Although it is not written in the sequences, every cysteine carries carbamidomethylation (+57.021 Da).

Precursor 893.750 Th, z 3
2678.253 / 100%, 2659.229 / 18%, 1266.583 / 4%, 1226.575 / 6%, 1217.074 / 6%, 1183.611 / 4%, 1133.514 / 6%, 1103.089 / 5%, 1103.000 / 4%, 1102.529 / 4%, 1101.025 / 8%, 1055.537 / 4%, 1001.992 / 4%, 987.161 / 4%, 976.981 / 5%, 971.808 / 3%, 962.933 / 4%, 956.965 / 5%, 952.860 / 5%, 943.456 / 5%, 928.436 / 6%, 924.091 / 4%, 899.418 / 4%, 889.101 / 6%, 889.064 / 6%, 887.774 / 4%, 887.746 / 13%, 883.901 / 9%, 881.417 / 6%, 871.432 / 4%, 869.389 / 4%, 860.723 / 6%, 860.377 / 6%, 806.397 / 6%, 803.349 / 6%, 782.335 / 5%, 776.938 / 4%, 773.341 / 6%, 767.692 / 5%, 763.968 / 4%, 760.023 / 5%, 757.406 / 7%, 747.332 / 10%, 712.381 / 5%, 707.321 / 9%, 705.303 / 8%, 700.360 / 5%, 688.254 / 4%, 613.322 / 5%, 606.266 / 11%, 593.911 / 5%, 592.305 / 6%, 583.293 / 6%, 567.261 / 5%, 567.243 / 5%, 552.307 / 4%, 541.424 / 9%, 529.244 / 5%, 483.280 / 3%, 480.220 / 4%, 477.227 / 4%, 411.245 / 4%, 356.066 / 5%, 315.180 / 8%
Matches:
* VQWKVDN[Deamidated]ALQSGN[Deamidated]SQESVTEQDSK, likely, 65%
* VQWKVDN[Deamidated]ALQSGNSQ[Deamidated]ESVTEQDSK, unlikely, 20%
These differ only in where the modification sits.
Precursor neutral mass: 2678.228 Da
Fragment annotation (top candidate): 477.227 y4 | 567.243 y10-NH3(2+) | 583.293 b10-H2O(2+) | 592.305 b10(2+) | 606.266 y5 | 705.303 y13(2+) | 707.321 y6 | 806.397 y7 | 860.377 y16-H2O(2+) | 860.723 y23(3+) | 869.389 y16(2+) | 871.432 b7 | 887.746 parent-H2O(3+) | 928.436 b17-H2O(2+) | 1055.537 b9 | 1133.514 y21(2+) | 1183.611 b10 | 1226.575 y22(2+)

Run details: Enzymatic digestion was performed using trypsin. Instrument | Q Exactive.